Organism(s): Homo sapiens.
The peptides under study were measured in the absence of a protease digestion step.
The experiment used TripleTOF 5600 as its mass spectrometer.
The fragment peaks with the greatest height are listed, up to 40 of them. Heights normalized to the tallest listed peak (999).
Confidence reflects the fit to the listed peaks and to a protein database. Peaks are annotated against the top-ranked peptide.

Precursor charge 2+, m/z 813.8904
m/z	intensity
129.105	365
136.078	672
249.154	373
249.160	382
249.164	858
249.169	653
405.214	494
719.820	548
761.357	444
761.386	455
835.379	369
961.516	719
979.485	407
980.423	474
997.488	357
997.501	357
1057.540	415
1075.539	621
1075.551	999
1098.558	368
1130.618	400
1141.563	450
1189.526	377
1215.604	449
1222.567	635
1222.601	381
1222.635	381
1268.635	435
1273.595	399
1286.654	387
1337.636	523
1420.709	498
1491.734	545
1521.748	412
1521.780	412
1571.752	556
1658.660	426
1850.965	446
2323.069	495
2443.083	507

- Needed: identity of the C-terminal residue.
  V (valine).

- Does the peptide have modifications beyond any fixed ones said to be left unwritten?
  Reportable modification: yes; oxidation on M4.

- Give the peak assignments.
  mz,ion
761.39,y7
961.52,y9 +SL
1075.54,y10 +N
1222.57,y11 +M[Oxidation]
405.21,b3 +YLQ
1222.60,b10
1337.64,b11 +D
719.82,b12(2+) +T
1057.54,y10-H2O
1286.65,y12-CH4SO
1420.71,b12-H2O
1491.73,b13-H2O
249.16,a2
136.08,immonium Y

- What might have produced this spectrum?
    YLQM[Oxidation]NSLRAEDTAV (very strong)